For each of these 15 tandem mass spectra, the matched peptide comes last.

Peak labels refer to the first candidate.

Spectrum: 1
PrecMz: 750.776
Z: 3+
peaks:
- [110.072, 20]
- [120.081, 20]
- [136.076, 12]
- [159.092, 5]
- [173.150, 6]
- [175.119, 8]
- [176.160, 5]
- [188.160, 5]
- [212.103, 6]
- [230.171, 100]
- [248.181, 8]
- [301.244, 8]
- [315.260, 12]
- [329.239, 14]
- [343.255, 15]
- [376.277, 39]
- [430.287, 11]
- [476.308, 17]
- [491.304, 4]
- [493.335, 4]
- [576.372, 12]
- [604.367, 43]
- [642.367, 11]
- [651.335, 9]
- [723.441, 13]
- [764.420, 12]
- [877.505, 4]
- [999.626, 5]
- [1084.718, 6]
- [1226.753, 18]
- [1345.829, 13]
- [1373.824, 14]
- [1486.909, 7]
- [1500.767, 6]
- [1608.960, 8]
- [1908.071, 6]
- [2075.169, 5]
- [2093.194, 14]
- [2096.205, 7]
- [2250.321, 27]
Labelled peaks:
ion	m/z
y1 +K(tmt)	376.277
y2 +D	491.304
y3 +C(cam)	651.335
y4 +L	764.420
y5 +I	877.505
y9	1608.960
y12 +SPD	1908.071
b1 +(tmt)-I	343.255
b2 +S	430.287
b4 +PD	642.367
b5 +K(tmt)	999.626
b7 +LN	1226.753
b8 +F	1373.824
b9 +I	1486.909
a1	315.260
a8	1345.829
precursor	2250.321
immonium F	120.081
intact tag	230.171
Plausible peptides:
1. (tmt)-ISPDK(tmt)LNFILC(cam)DK(tmt) (very high)
Modifications: a TMT 6/10/11-plex tag on the N-terminus, a TMT 6/10/11-plex tag on K5, carbamidomethylation on C11 and a TMT 6/10/11-plex tag on K13 | Measured neutral mass: 2249.306 Da

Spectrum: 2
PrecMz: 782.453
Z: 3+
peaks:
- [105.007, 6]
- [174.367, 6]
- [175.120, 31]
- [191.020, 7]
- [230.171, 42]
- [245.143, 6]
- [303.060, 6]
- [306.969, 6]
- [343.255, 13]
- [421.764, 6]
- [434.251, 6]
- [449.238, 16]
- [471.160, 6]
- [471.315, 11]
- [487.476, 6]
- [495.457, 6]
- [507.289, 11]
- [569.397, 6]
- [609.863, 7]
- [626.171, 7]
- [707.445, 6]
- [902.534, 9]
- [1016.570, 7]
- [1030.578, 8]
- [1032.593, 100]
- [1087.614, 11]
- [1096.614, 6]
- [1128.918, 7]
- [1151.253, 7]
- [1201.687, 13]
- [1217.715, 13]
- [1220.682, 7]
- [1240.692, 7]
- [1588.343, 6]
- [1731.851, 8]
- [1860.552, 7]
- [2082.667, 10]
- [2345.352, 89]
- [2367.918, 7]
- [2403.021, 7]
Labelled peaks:
ion	m/z
y1 +R	175.120
y3 +HH	449.238
y6 +PK(tmt)E	1032.593
b1 +(tmt)-L	343.255
b2 +Q	471.315
b8	1030.578
precursor	2345.352
intact tag	230.171
Plausible peptides:
1. (tmt)-LQTQASATVAIPK(tmt)EHHR (high)
Modifications: a TMT 6/10/11-plex tag on the N-terminus and a TMT 6/10/11-plex tag on K13 | Measured neutral mass: 2344.337 Da

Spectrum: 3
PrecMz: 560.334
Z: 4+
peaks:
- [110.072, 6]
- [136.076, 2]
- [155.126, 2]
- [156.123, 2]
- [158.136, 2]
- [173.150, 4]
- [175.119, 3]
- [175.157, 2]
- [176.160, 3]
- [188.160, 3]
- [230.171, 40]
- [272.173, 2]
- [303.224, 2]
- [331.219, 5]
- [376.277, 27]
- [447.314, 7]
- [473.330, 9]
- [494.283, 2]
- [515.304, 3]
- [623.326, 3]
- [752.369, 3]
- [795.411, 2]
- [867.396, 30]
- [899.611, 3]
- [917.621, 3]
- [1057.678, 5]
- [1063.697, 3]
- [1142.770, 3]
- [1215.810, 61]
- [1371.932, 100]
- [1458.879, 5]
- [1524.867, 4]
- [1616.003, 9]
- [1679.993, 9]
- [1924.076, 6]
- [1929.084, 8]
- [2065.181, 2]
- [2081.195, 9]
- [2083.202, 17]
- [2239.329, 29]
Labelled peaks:
ion	m/z
y1 +K(tmt)	376.277
y2 +P	473.330
y4 +SK(tmt)	917.621
y6 +PK(tmt)	1371.932
y8 +ED	1616.003
b1 +(tmt)-T	331.219
b2 +Y	494.283
b3 +E	623.326
b4 +E	752.369
b5 +D	867.396
y4-H2O	899.611
a1	303.224
immonium Y	136.076
intact tag	230.171
Plausible peptides:
1. (tmt)-TYEEDPK(tmt)SK(tmt)PK(tmt) (very high)
Modifications: a TMT 6/10/11-plex tag on the N-terminus, a TMT 6/10/11-plex tag on K7, a TMT 6/10/11-plex tag on K9 and a TMT 6/10/11-plex tag on K11 | Measured neutral mass: 2237.307 Da

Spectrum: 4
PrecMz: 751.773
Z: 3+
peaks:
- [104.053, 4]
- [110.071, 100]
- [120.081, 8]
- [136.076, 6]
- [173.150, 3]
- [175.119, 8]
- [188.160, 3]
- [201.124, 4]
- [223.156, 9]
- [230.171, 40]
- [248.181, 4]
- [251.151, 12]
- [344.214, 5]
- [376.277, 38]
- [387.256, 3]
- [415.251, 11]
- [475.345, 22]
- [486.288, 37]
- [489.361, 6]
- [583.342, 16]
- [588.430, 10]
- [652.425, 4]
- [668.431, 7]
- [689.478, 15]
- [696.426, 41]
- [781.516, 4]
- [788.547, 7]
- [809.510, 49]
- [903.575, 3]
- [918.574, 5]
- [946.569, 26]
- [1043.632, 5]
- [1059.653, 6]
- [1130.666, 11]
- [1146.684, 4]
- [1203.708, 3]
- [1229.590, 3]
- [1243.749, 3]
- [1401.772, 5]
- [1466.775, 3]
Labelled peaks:
ion	m/z
y1 +K(tmt)	376.277
y2 +V	475.345
y3 +I	588.430
y4 +T	689.478
y5 +V	788.547
y6 +D	903.575
b1 +(tmt)-N	344.214
b2 +A	415.251
b3 +A	486.288
b4 +P	583.342
b5 +I	696.426
b6 +L	809.510
b7 +H	946.569
b8 +L	1059.653
b9 +S	1146.684
b10 +G	1203.708
y8-CH4SO	1043.632
y9-CH4SO	1130.666
y10-CH4SO	1243.749
b12-CH4SO	1401.772
a2	387.256
a5	668.431
a6	781.516
a7	918.574
internal LS	201.124
internal LH-CO	223.156
internal LH	251.151
immonium M	104.053
immonium H	110.071
intact tag	230.171
Plausible peptides:
1. (tmt)-NAAPILHLSGM(ox)DVTIVK(tmt) (very high)
Modifications: a TMT 6/10/11-plex tag on the N-terminus, oxidation on M11 and a TMT 6/10/11-plex tag on K17 | Measured neutral mass: 2252.297 Da

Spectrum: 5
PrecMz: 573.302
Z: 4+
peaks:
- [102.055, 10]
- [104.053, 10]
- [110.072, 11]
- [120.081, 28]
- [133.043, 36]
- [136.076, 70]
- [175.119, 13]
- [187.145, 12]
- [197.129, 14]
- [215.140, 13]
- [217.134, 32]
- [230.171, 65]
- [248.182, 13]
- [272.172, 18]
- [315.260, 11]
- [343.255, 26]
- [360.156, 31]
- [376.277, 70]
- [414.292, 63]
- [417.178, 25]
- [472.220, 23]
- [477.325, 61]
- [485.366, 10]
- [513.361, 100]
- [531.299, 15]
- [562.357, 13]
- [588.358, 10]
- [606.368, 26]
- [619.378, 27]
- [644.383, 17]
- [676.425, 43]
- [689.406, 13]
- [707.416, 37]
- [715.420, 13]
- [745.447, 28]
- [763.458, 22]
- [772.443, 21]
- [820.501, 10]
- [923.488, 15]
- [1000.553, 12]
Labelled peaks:
ion	m/z
y1 +K(tmt)	376.277
y2 +T	477.325
y3 +E	606.368
y4 +T	707.416
y5 +I	820.501
b1 +(tmt)-I	343.255
b2 +A	414.292
b3 +V	513.361
b4 +Y	676.425
b5 +S	763.458
b6 +C(cam)	923.488
y3-H2O	588.358
y4-H2O	689.406
b5-H2O	745.447
a1	315.260
a3	485.366
internal IT-CO	187.145
internal IT-H2O	197.129
internal IT	215.140
internal PFD	360.156
internal PFDG	417.178
immonium E	102.055
immonium M	104.053
immonium F	120.081
immonium C(cam)	133.043
immonium Y	136.076
intact tag	230.171
Plausible peptides:
1. (tmt)-IAVYSC(cam)PFDGMITETK(tmt) (very high)
Modifications: a TMT 6/10/11-plex tag on the N-terminus, carbamidomethylation on C6 and a TMT 6/10/11-plex tag on K16 | Measured neutral mass: 2289.179 Da

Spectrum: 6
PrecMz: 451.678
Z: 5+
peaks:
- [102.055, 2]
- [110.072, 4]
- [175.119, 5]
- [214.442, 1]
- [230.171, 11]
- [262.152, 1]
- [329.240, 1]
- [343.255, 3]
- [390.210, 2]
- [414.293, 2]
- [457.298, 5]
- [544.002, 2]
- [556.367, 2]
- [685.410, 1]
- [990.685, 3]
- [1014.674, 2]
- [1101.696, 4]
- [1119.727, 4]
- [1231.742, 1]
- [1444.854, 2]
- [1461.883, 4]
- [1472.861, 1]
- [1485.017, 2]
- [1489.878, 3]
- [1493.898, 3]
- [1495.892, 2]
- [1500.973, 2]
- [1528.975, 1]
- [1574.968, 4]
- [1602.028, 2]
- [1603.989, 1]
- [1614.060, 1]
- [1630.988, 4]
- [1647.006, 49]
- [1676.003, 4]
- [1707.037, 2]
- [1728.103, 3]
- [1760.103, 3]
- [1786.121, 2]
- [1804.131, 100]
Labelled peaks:
ion	m/z
y1 +R	175.119
y2 +S	262.152
y3 +Q	390.210
y5^3 +NH	214.442
b1 +(tmt)-V	329.240
b5	1014.674
b7 +LK(tmt)	1485.017
b8 +E	1614.060
b9 +N	1728.103
immonium E	102.055
immonium H	110.072
intact tag	230.171
Plausible peptides:
1. (tmt)-VLSQK(tmt)LK(tmt)ENHQSR (high)
Modifications: a TMT 6/10/11-plex tag on the N-terminus, a TMT 6/10/11-plex tag on K5 and a TMT 6/10/11-plex tag on K7 | Measured neutral mass: 2253.354 Da

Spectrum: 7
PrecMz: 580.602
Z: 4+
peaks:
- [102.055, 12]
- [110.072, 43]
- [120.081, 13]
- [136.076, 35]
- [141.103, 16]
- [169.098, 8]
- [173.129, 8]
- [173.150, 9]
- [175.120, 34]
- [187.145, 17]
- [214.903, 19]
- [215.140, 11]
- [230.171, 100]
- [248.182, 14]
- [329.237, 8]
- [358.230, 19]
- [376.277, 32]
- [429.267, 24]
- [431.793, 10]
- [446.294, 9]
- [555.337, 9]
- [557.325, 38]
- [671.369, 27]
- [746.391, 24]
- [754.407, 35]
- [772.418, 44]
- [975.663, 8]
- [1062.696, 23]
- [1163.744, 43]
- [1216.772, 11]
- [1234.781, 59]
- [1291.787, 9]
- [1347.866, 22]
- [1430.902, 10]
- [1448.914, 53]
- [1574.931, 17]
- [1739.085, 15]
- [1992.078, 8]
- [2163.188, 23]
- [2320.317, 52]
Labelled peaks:
ion	m/z
y1 +K(tmt)	376.277
y3^2 +K(tmt)E	431.793
y4 +I	975.663
y5 +S	1062.696
y6 +T	1163.744
y7 +A	1234.781
y8 +L	1347.866
y9 +T	1448.914
b1 +(tmt)-Q	358.230
b2 +A	429.267
b3 +Q	557.325
b4 +N	671.369
b5 +T	772.418
y7-H2O	1216.772
y9-H2O	1430.902
b5-H2O	754.407
internal TL-CO	187.145
internal TL	215.140
immonium E	102.055
intact tag	230.171
Plausible peptides:
1. (tmt)-QAQNTVTLATSIK(tmt)EK(tmt) (very high)
Modifications: a TMT 6/10/11-plex tag on the N-terminus, a TMT 6/10/11-plex tag on K13 and a TMT 6/10/11-plex tag on K15 | Measured neutral mass: 2318.379 Da

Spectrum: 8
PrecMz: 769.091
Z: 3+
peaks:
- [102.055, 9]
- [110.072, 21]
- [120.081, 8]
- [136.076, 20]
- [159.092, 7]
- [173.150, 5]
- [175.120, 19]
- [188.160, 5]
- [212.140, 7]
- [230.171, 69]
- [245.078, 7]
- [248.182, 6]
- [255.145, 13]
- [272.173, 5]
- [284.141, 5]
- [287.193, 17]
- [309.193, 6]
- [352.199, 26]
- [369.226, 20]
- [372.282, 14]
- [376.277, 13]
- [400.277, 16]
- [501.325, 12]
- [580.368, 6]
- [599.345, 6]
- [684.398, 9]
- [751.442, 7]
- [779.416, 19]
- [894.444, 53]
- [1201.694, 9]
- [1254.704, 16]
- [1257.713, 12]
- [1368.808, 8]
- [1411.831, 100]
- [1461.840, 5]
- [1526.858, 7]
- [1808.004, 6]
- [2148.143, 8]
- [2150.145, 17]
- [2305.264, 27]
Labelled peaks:
ion	m/z
y1 +R	175.120
y2 +P	272.173
y3 +P	369.226
y8	1201.694
y10 +PI	1411.831
y11 +D	1526.858
b1 +(tmt)-G	287.193
b2 +I	400.277
b3 +T	501.325
b5 +YD	779.416
b6 +D	894.444
b9 +PIK(tmt)	1461.840
y2-NH3	255.145
y3-NH3	352.199
a2	372.282
precursor	2305.264
immonium Y	136.076
immonium W	159.092
intact tag	230.171
Plausible peptides:
1. (tmt)-GITYDDPIK(tmt)TSWTPPR (very high)
Modifications: a TMT 6/10/11-plex tag on the N-terminus and a TMT 6/10/11-plex tag on K9 | Measured neutral mass: 2304.251 Da

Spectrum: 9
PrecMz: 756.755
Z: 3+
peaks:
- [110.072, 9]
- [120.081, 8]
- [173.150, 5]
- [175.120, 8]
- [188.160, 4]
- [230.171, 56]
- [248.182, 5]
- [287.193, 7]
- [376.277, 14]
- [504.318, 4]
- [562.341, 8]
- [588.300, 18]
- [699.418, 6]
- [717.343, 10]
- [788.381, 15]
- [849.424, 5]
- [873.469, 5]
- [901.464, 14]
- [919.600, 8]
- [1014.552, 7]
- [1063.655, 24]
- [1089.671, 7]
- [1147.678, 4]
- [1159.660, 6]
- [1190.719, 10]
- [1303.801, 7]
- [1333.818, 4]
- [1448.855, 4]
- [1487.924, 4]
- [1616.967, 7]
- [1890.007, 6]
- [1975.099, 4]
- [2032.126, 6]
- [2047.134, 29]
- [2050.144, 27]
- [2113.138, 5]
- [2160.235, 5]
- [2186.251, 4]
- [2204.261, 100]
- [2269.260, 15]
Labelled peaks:
ion	m/z
y1 +K(tmt)	376.277
y3 +GE	562.341
y4 +K(tmt)	919.600
b1 +(tmt)-G	287.193
b3 +WD	588.300
b4 +E	717.343
b5 +A	788.381
b6 +L	901.464
b7 +L	1014.552
y6-CH4SO	1089.671
y7-CH4SO	1190.719
y8-CH4SO	1303.801
y10-CH4SO	1487.924
y11-CH4SO	1616.967
b12-H2O^2	873.469
intact tag	230.171
Plausible peptides:
1. (tmt)-GWDEALLTM(ox)SK(tmt)GEK(tmt) (very high)
Modifications: a TMT 6/10/11-plex tag on the N-terminus, oxidation on M9, a TMT 6/10/11-plex tag on K11 and a TMT 6/10/11-plex tag on K14 | Measured neutral mass: 2267.243 Da

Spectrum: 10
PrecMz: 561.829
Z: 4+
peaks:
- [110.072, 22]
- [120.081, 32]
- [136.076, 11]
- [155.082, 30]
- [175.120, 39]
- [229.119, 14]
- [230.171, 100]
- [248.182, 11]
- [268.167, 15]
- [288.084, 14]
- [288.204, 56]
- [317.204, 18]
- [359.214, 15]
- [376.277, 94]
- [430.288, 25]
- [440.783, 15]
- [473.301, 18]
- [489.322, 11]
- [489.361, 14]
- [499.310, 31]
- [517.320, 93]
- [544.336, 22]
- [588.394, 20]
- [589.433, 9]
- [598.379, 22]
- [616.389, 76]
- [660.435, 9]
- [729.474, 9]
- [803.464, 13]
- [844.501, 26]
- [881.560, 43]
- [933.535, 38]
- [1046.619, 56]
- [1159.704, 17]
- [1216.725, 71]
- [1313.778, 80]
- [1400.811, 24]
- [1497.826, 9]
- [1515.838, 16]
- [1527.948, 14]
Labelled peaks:
ion	m/z
y1 +R	175.120
y3 +K(tmt)Q	660.435
y6 +SGE	933.535
y7 +L	1046.619
y8 +I	1159.704
y9 +G	1216.725
y10 +P	1313.778
y11 +S	1400.811
y12 +D	1515.838
b1 +(tmt)-S	317.204
b2 +I	430.288
b3 +S	517.320
b4 +V	616.389
b5 +I	729.474
b6 +D	844.501
y12-H2O	1497.826
b3-H2O	499.310
b4-H2O	598.379
a3	489.322
a4	588.394
internal PG	155.082
internal ID	229.119
internal PGI	268.167
intact tag	230.171
Plausible peptides:
1. (tmt)-SISVIDSPGILSGEK(tmt)QR (very high)
Modifications: a TMT 6/10/11-plex tag on the N-terminus and a TMT 6/10/11-plex tag on K15 | Measured neutral mass: 2243.287 Da

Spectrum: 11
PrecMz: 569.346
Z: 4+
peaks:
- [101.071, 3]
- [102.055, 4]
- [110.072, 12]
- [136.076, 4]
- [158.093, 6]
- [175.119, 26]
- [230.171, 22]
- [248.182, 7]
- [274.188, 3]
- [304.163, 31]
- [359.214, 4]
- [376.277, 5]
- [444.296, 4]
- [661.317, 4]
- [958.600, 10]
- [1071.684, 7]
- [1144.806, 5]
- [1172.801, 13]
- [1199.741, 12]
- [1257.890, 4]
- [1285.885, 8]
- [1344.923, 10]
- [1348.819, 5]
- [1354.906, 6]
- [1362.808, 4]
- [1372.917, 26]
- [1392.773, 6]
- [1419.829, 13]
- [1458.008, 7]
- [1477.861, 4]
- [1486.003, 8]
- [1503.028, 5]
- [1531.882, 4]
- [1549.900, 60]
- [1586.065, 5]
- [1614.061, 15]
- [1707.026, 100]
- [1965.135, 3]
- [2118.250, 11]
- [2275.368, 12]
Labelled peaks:
ion	m/z
y1 +R	175.119
y2 +E	304.163
y5 +IED	661.317
b4	1172.801
b5 +L	1285.885
b6 +S	1372.917
b7 +I	1486.003
b8 +Q	1614.061
y1-NH3	158.093
b6-H2O	1354.906
a4	1144.806
a5	1257.890
a6	1344.923
a7	1458.008
a8	1586.065
immonium Q	101.071
immonium E	102.055
intact tag	230.171
Plausible peptides:
1. (tmt)-K(tmt)VK(tmt)ELSIQIEDER (very high)
Modifications: a TMT 6/10/11-plex tag on the N-terminus, a TMT 6/10/11-plex tag on K1 and a TMT 6/10/11-plex tag on K3 | Measured neutral mass: 2273.355 Da

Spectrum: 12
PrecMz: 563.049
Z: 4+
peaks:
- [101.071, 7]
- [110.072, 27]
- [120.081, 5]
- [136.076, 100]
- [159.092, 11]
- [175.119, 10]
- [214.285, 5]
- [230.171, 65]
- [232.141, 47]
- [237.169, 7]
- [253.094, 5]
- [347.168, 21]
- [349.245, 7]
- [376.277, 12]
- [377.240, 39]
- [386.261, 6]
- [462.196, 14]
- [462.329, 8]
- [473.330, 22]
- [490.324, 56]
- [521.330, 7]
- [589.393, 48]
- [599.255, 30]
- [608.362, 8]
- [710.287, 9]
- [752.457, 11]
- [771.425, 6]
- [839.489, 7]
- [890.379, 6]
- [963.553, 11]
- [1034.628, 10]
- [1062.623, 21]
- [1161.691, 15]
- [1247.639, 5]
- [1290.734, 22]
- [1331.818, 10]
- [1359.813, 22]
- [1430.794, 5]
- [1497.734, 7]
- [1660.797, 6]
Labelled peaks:
ion	m/z
y1 +R	175.119
y2 +G	232.141
y3 +D	347.168
y4 +D	462.196
y5 +H	599.255
y7 +YQ	890.379
y8 +K(tmt)	1247.639
y10 +SY	1497.734
y11 +Y	1660.797
b1 +(tmt)-F	377.240
b2 +I	490.324
b3 +V	589.393
b4 +Y	752.457
b5 +S	839.489
b7 +YK(tmt)	1359.813
y6-NH3	710.287
a1	349.245
a2	462.329
a7	1331.818
internal HD	253.094
internal YK(tmt)	521.330
internal SYK(tmt)	608.362
internal YSYK(tmt)	771.425
immonium Q	101.071
immonium H	110.072
immonium F	120.081
immonium Y	136.076
intact tag	230.171
Plausible peptides:
1. (tmt)-FIVYSYK(tmt)YQHDDGR (very high)
Modifications: a TMT 6/10/11-plex tag on the N-terminus and a TMT 6/10/11-plex tag on K7 | Measured neutral mass: 2248.167 Da

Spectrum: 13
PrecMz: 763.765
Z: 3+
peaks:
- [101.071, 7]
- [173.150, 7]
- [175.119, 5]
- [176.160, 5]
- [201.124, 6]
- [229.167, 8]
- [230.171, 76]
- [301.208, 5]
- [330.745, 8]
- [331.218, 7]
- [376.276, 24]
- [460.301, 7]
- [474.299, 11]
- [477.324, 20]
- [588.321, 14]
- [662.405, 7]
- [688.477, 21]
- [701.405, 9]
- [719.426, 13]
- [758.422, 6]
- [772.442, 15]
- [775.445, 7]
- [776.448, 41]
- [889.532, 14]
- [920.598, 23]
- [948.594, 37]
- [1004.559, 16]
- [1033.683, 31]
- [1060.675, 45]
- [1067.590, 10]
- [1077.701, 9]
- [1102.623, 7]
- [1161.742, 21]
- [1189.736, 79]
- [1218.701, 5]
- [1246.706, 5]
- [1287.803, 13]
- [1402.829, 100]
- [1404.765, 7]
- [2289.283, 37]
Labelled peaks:
ion	m/z
y1 +R	175.119
y9	1218.701
y11 +GE	1404.765
b1 +(tmt)-A	301.208
b4 +SAE	588.321
b5 +L	701.405
b6 +A	772.442
precursor	2289.283
intact tag	230.171
Plausible peptides:
1. (tmt)-ASAELALGENSEVLK(tmt)SGR (high)
Modifications: a TMT 6/10/11-plex tag on the N-terminus and a TMT 6/10/11-plex tag on K15 | Measured neutral mass: 2288.273 Da

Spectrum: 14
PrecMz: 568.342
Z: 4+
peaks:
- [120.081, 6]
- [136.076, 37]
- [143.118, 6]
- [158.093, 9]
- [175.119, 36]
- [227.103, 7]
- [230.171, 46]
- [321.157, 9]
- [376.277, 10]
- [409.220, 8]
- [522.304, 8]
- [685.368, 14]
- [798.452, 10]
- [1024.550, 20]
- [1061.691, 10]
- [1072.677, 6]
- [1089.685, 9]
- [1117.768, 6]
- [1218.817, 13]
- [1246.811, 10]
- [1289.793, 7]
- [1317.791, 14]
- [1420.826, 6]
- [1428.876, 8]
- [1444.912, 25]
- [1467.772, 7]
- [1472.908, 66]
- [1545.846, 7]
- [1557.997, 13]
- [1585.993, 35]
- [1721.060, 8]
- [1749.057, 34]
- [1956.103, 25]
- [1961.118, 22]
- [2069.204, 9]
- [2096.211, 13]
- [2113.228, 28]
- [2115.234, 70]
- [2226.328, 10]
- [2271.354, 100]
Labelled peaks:
ion	m/z
y1 +R	175.119
y3 +AY	409.220
y4 +L	522.304
y5 +Y	685.368
y6 +I	798.452
y8 +PE	1024.550
b5	1246.811
b7 +PE	1472.908
b8 +I	1585.993
b9 +Y	1749.057
y1-NH3	158.093
y2-NH3	321.157
a5	1218.817
a7	1444.912
a8	1557.997
a9	1721.060
immonium Y	136.076
intact tag	230.171
Plausible peptides:
1. (tmt)-NK(tmt)SK(tmt)TPEIYLAYR (very high)
Modifications: a TMT 6/10/11-plex tag on the N-terminus, a TMT 6/10/11-plex tag on K2 and a TMT 6/10/11-plex tag on K4 | Measured neutral mass: 2269.339 Da

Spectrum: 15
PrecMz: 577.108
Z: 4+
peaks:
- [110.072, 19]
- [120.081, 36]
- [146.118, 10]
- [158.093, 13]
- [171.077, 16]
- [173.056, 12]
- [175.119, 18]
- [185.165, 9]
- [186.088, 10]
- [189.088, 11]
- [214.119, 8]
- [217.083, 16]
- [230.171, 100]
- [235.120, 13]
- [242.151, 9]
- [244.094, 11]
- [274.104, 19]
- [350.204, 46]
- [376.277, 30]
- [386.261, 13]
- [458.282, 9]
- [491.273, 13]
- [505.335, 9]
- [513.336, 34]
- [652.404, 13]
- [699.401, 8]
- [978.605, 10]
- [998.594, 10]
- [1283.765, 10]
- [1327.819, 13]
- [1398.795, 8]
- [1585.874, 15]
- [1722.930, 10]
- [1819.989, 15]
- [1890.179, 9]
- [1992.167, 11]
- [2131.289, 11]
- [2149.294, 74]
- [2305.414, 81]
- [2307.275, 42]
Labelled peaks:
ion	m/z
y1 +R	175.119
y9	1327.819
b2 +(tmt)-LD	458.282
b4 +K(tmt)Y	978.605
b12	2131.289
y1-NH3	158.093
precursor	2305.414
intact tag	230.171
Plausible peptides:
1. (tmt)-LDK(tmt)YPTLLK(tmt)ELER (high)
Modifications: a TMT 6/10/11-plex tag on the N-terminus, a TMT 6/10/11-plex tag on K3 and a TMT 6/10/11-plex tag on K9 | Measured neutral mass: 2304.403 Da

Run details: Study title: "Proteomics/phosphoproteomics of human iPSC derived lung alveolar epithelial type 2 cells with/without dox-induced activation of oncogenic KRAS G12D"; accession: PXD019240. The origin of the sample is Homo sapiens. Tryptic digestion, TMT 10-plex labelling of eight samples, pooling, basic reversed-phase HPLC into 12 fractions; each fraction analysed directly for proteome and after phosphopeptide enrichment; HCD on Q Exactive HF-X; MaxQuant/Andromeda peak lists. Protease for the digest: trypsin. The experiment used Q Exactive HF-X as its mass spectrometer. Note that fragments of known charge are reported as if singly charged.